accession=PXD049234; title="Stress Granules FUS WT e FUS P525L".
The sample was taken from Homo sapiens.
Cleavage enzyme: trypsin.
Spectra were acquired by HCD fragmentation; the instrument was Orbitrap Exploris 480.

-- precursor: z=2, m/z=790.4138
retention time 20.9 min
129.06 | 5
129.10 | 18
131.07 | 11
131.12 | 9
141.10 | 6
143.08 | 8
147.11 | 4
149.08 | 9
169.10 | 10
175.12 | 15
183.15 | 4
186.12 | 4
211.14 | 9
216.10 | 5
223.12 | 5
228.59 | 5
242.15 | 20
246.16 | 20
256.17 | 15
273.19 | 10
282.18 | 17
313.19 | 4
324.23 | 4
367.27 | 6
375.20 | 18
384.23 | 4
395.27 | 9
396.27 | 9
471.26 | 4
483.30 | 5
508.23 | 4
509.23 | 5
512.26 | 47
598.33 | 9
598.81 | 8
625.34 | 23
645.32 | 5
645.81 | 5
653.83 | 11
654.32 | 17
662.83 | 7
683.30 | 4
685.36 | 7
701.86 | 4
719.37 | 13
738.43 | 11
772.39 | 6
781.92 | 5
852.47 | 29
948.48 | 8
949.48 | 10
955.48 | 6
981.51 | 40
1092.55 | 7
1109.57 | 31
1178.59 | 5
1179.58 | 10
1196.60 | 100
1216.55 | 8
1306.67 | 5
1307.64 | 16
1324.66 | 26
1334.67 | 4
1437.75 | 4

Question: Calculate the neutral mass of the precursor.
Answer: Neutral mass = 2 × (m/z − 1.00728) = 1578.813 Da.

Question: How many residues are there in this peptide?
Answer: 14 residues in total.

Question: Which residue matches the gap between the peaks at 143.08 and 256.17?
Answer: For a gap of 113.09, the match is leucine or isoleucine (L/I), with residue mass 113.08.

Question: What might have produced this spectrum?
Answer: AALQSQENLIHEAR
Confidence: 0.99
Other candidates: nothing close

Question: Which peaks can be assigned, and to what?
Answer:
y1 175.12
y2 246.16
y3 375.20
y4 512.26
y5 625.34
y6 738.43
y7 852.47
y8 981.51
y9 1109.57
y10 1196.60
y10++ 598.81
y11 1324.66
y11++ 662.83
y12 1437.75
y12++ 719.37
b2 143.08
b3 256.17
b4 384.23
b5 471.26
b9 955.48
b12 1334.67
y9-NH3 1092.55
y10-H2O 1178.59
y10-NH3 1179.58
y11-NH3 1307.64
y11-H2O++ 653.83
y11-NH3++ 654.32
int. QS 216.10
int. LQ 242.15
int. ALQ 313.19

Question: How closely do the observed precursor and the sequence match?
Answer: Calculation gives m/z 790.4130, hence an error of +1.0 ppm.

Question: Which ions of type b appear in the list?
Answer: b2, b3, b4, b5, b9 and b12.

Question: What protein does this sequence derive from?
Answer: Centrosomal protein of 63 kDa (CEP63, Q96MT8), residues 274 to 287.